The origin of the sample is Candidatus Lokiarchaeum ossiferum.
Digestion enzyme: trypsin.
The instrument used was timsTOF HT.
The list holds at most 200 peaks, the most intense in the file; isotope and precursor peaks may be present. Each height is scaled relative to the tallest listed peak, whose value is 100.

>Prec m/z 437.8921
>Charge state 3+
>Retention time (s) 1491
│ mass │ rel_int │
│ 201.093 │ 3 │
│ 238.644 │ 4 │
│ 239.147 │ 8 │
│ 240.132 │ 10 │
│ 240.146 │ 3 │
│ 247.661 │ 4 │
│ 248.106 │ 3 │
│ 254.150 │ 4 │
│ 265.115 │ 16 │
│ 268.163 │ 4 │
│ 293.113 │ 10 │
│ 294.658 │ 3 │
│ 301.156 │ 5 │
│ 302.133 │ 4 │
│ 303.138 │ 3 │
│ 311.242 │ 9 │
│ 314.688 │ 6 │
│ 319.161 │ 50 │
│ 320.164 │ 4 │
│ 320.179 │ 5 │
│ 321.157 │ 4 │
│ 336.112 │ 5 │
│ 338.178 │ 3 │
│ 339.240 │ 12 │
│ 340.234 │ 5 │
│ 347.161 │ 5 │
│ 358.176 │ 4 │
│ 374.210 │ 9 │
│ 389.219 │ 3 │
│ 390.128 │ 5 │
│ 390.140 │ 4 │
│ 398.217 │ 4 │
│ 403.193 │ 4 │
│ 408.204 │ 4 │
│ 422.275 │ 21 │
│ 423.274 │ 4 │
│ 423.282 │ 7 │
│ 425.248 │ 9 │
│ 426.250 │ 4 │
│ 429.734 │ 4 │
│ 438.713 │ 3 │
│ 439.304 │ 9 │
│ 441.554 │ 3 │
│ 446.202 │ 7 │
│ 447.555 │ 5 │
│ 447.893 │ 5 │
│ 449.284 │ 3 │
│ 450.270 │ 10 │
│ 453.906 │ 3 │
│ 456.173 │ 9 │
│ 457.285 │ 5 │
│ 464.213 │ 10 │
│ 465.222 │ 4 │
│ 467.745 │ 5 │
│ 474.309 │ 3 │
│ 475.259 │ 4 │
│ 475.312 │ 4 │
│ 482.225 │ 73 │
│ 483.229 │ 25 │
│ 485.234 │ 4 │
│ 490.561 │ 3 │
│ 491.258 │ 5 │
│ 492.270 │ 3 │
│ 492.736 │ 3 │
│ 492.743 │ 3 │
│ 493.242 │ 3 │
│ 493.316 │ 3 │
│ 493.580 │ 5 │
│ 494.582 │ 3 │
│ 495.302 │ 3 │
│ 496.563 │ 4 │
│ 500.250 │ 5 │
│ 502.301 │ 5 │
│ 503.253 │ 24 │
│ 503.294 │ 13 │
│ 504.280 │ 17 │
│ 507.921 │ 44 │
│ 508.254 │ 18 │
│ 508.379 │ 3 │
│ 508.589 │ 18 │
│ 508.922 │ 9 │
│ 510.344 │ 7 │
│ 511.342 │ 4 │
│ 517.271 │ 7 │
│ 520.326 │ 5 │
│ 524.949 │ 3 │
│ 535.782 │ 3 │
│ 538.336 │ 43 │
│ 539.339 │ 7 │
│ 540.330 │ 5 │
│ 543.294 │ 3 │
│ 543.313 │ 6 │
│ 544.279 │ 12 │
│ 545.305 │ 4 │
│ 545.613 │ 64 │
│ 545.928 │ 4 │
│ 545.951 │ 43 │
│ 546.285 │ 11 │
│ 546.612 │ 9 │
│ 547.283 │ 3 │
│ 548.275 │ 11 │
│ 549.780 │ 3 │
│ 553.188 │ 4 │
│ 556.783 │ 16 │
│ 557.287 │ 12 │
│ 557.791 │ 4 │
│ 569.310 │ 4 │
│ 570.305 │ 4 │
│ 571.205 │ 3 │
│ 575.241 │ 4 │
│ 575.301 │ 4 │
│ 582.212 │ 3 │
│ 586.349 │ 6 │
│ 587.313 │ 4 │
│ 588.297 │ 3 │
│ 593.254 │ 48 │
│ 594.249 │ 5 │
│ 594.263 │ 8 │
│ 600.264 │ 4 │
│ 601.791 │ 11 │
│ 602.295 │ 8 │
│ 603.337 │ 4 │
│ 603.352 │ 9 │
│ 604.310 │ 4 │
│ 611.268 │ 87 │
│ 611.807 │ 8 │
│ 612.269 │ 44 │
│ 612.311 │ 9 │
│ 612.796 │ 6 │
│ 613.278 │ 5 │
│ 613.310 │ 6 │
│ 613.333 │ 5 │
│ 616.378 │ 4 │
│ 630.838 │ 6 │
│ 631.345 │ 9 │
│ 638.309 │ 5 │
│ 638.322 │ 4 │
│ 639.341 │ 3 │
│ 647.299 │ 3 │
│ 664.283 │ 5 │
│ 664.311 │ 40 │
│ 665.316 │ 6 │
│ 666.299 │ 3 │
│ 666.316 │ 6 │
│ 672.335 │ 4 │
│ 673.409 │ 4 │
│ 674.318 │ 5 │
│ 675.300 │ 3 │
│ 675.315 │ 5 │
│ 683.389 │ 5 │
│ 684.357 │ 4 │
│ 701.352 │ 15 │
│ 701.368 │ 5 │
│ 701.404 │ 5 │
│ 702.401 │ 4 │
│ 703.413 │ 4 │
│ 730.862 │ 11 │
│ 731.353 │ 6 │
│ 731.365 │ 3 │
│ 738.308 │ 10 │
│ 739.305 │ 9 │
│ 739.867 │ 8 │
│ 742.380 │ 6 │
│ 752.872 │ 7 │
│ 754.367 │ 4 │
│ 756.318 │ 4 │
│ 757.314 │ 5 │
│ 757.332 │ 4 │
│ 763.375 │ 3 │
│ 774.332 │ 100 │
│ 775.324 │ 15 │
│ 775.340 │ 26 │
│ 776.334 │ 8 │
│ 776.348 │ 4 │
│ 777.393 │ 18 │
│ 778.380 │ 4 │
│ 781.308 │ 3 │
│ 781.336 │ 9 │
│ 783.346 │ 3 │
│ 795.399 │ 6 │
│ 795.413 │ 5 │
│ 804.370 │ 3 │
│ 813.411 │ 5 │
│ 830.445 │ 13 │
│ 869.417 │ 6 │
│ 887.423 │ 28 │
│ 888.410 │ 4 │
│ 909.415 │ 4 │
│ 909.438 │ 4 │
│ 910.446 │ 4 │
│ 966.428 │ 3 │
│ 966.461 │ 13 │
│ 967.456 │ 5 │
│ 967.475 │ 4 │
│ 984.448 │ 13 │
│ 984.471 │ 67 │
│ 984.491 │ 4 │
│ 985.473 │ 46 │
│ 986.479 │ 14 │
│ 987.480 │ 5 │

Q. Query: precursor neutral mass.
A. It is 1310.654 Da, since (m/z − 1.00728) × 3 gives that value.

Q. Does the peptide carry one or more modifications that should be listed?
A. None.

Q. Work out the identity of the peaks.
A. 319.161 (y3); 482.225 (y4); 611.268 (y5); 774.332 (y6); 887.423 (y7); 984.471 (y8); 492.736 (y8^2+); 556.783 (y9^2+); 425.248 (b4); 538.336 (b5); 701.404 (b6); 830.445 (b7); 301.156 (y3-H2O); 302.133 (y3-NH3); 464.213 (y4-H2O); 593.254 (y5-H2O); 594.249 (y5-NH3); 756.318 (y6-H2O); 757.314 (y6-NH3); 869.417 (y7-H2O); 966.461 (y8-H2O); 548.275 (y9-NH3^2+); 611.807 (y10-H2O^2+); 612.311 (y10-NH3^2+); 520.326 (b5-H2O); 683.389 (b6-H2O); 813.411 (b7-NH3); 510.344 (a5); 673.409 (a6); 293.113 (int. YE); 339.240 (int. KPI); 374.210 (int. PIY); 502.301 (int. KPIY); 503.253 (int. PIYE); 571.205 (int. YEYD); 666.316 (int. PIYEY); 320.164 (y3 M+1); 426.250 (b4 M+1); 483.229 (y4 M+1); 493.242 (y8^2+ M+1); 511.342 (a5 M+1); 539.339 (b5 M+1); 557.287 (y9^2+ M+1); 557.791 (y9^2+ M+2); 594.263 (y5-H2O M+1); 612.269 (y5 M+1); 613.278 (y5 M+2); 702.401 (b6 M+1); 775.340 (y6 M+1); 776.348 (y6 M+2); 967.456 (y8-H2O M+1); 985.473 (y8 M+1); 986.479 (y8 M+2); 987.480 (y8 M+3)

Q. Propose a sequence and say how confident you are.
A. AQKPIYEYDGK
Confidence: confident
Also possible: none

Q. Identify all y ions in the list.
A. y3, y4, y5, y6, y7, y8 and y9.